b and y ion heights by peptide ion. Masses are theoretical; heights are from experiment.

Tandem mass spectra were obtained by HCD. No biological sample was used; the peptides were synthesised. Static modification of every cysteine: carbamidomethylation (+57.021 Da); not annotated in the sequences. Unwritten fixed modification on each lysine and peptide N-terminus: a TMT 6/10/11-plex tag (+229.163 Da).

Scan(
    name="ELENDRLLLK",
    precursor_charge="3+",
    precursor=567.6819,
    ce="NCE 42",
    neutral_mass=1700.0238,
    mz=[359.213,376.276,436.318,472.297,489.360,493.759,493.832,550.853,601.339,602.444,606.843,671.916,715.382,715.528,830.409],
    rel_int=[40,100,51,27,73,22,6,11,30,47,10,25,14,30,38],
    annotation=["b1","y1","y5++","b2","y2","b6++","y6++","y7++","b3","y3","b8++","y9++","b4","y4","b5"]
)

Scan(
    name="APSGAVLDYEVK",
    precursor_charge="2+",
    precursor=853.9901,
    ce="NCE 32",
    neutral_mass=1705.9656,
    mz=[301.207,376.276,475.344,485.292,542.314,604.387,613.351,703.890,712.419,767.450,825.503,882.477,940.530,995.561,1094.630,1103.593,1165.667,1222.688,1232.636,1309.720,1331.704,1406.773],
    rel_int=[100,43,30,4,4,13,17,22,22,61,13,26,48,26,13,9,4,9,22,9,13,78],
    annotation=["b1","y1","y2","b3","b4","y3","b5","y11++","b6","y4","b7","y5","b8","y6","y7","b9","y8","y9","b10","y10","b11","y11"]
)

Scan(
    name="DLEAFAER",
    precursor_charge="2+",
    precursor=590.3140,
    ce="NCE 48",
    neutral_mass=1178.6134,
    mz=[175.119,304.162,345.197,375.199,458.281,522.267,587.324,593.304,658.361,722.347,805.429,835.431,876.466],
    rel_int=[90,9,66,9,30,6,100,24,75,5,16,25,2],
    annotation=["y1","y2","b1","y3","b2","y4","b3","y5","b4","y6","b5","y7","b6"]
)

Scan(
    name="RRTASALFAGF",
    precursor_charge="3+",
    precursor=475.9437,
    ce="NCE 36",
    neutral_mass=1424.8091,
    mz=[166.086,223.108,294.145,386.271,401.248,436.767,493.309,566.843,602.362,630.872,872.526,985.610],
    rel_int=[90,40,1,2,7,47,100,91,24,21,5,8],
    annotation=["y1","y2","y3","b1","b5++","b6++","b7++","b8++","b9++","b10++","b6","b7"]
)

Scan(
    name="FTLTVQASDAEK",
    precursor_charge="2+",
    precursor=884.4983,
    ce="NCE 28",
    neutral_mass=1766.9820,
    mz=[376.276,377.239,478.286,505.318,576.355,591.370,691.382,692.418,778.414,791.486,849.452,919.545,977.510,990.582,1076.578,1077.614,1177.626,1192.641,1263.678,1290.710,1391.758,1392.721],
    rel_int=[54,46,36,16,100,49,15,51,33,47,47,36,56,23,27,15,40,50,6,14,27,27],
    annotation=["y1","b1","b2","y2","y3","b3","y4","b4","y5","b5","y6","b6","y7","b7","y8","b8","y9","b9","b10","y10","y11","b11"]
)

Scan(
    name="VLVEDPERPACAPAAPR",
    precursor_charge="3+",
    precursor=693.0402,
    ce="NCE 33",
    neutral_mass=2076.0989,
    mz=[175.119,272.172,329.239,442.323,511.299,533.782,541.391,584.332,646.830,670.434,704.344,742.366,783.911,785.461,818.399,867.956,874.941,903.474,910.456],
    rel_int=[2,2,6,5,2,5,4,3,100,4,3,1,2,37,1,3,4,3,9],
    annotation=["y1","y2","b1","b2","y5","y10++","b3","b8++","y12++","b4","y13++","y7","b12++","b5","y15++","b14++","y16++","b15++","y9"]
)

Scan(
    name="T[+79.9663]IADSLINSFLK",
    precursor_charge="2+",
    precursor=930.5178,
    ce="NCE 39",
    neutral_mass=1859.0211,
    mz=[376.276,411.184,489.360,595.305,636.428,710.332,723.460,797.364,837.503,910.448,950.587,1023.532,1063.671,1150.703,1265.730,1336.767,1449.851],
    rel_int=[100,25,39,3,18,5,19,2,25,1,11,1,4,9,4,5,3],
    annotation=["y1","b1","y2","b3","y3","b4","y4","b5","y5","b6","y6","b7","y7","y8","y9","y10","y11"]
)